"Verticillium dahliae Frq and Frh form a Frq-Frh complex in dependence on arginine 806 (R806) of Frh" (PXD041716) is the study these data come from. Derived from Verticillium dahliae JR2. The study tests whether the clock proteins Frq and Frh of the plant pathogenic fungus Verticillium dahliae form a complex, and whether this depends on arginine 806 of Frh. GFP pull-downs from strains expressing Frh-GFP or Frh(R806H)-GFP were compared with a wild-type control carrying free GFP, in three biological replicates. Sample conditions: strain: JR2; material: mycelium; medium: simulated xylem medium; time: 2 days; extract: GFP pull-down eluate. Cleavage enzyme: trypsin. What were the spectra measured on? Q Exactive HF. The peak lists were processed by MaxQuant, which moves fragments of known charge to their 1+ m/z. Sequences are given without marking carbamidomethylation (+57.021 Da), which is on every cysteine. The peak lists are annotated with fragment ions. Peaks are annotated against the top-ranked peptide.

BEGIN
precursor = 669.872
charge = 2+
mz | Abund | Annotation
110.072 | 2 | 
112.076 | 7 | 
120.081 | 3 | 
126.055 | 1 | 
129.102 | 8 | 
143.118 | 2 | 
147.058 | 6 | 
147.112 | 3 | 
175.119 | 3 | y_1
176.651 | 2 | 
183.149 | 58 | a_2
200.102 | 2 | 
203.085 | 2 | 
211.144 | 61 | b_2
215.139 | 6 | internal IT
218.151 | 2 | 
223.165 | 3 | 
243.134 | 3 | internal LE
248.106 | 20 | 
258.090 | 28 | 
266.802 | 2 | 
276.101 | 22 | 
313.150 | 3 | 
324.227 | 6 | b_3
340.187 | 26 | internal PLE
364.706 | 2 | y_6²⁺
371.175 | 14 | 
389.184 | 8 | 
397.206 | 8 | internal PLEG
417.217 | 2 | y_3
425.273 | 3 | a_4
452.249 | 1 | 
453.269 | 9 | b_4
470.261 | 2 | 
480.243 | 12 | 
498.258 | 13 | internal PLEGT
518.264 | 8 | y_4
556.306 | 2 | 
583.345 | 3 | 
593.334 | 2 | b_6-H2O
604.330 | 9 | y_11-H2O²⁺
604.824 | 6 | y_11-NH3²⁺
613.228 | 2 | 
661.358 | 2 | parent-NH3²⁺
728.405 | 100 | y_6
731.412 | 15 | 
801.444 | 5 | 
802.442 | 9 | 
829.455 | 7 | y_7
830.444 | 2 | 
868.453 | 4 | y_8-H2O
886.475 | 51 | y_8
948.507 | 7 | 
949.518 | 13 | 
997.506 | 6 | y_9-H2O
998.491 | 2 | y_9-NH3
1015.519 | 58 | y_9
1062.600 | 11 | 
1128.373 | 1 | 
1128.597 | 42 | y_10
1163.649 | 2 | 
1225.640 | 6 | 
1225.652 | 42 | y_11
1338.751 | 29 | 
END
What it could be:
- IPLEGTPITNQR [near certain]
Modified residues: none
Molecular formula: C58H99N17O19
Matched intensity: 67%
Bonds covered: 9 of 11
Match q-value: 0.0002
Residues the ladder does not order: P7-I8, N10-Q11